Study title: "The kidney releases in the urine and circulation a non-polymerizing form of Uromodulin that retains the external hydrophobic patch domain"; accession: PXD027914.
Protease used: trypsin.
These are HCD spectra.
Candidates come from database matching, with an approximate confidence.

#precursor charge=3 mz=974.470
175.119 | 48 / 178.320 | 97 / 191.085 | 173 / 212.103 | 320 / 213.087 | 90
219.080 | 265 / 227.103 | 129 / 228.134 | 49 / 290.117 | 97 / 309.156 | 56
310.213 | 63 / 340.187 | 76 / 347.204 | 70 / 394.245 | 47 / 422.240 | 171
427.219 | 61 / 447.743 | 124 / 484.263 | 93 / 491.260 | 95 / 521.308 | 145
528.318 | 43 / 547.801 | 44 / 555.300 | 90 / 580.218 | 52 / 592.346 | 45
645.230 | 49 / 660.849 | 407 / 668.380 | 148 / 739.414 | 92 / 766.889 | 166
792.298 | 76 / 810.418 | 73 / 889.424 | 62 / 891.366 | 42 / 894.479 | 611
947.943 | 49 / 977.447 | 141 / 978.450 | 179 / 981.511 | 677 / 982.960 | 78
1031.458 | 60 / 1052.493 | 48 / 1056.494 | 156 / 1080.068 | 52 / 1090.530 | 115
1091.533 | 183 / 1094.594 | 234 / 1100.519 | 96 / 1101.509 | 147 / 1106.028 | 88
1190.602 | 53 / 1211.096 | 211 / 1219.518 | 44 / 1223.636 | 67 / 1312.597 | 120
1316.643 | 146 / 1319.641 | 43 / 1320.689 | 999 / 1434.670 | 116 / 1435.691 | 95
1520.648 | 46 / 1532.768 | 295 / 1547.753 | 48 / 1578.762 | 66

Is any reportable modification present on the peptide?
Yes (carbamidomethylation on C11).

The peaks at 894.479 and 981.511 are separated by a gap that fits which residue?
gap=87.032; residue=serine (S); residue mass=87.032

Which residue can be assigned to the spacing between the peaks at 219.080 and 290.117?
The peaks are 71.037 apart, matching alanine (A) with residue mass 71.037.

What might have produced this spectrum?
SMAPNPIVFAC(+57.02)SNPDPEISPELAHATR
How sure: very high, 99%
Competing matches: none in contention

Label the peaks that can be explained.
mz,ion
175.119,y1
347.204,y3
484.263,y4
555.300,y5
668.380,y6
894.479,y8
447.743,y8++
981.511,y9
491.260,y9++
1094.594,y10
547.801,y10++
1223.636,y11
1320.689,y12
660.849,y12++
1532.768,y14
766.889,y14++
982.960,y18++
1056.494,y19++
1106.028,y20++
1211.096,y22++
1316.643,y24++
219.080,b2
290.117,b3
810.418,b8
191.085,a2
212.103,int. PN
213.087,int. PD
227.103,int. PE
309.156,int. PNP
310.213,int. PIV
340.187,int. PEI
422.240,int. PNPI
427.219,int. PEIS
521.308,int. PNPIV
528.318,int. PIVFA

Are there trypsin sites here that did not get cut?
Count: 0.